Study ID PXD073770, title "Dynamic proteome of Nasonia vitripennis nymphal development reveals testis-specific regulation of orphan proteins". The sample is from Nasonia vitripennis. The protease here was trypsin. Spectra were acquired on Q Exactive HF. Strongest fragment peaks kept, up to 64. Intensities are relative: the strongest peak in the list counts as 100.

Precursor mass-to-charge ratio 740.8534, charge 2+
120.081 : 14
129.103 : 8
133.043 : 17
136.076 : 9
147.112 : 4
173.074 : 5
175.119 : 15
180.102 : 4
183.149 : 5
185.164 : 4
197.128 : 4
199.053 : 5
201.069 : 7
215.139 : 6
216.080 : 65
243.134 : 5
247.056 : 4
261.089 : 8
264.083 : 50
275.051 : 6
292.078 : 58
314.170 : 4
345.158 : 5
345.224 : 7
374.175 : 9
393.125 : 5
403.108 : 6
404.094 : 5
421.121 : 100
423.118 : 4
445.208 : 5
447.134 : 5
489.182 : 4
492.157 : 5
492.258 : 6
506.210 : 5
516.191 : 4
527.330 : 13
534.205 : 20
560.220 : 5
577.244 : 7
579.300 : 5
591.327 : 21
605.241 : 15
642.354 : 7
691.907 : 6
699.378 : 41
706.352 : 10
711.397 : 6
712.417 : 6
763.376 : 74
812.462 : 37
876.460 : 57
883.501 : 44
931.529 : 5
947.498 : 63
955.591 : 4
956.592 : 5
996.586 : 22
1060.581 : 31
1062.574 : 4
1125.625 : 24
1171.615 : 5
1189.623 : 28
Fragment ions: a1 = 133.043, y1 = 175.119, int EL-CO = 215.139, int EL = 243.134, int ME = 261.089, a2 = 264.083, b2 = 292.078, int ELA = 314.170, y3 = 345.224, int MEL = 374.175, a3 = 393.125, b3-H2O = 403.108, b3 = 421.121, int MELA = 445.208, y4 = 492.258, a4 = 506.210, b4-H2O = 516.191, y5-CH4SO = 527.330, b4 = 534.205, a5 = 577.244, y5 = 591.327, b5 = 605.241, y6-CH4SO = 642.354, y7-CH4SO = 699.378, y6 = 706.352, y7 = 763.376, y8-CH4SO = 812.462, y8 = 876.460, y9-CH4SO = 883.501, y9 = 947.498, y10-CH4SO = 996.586, y10 = 1060.581, y11-CH4SO = 1125.625, y11-H2O = 1171.615, y11 = 1189.623
Match: C(cam)MELALGDVM(ox)GIR, probability 99%
Share of listed intensity explained: 79%
Cleavages seen: 10 of 12
Precursor neutral mass: 1479.692 Da
Order taken from the database: C1-M2, G11-I12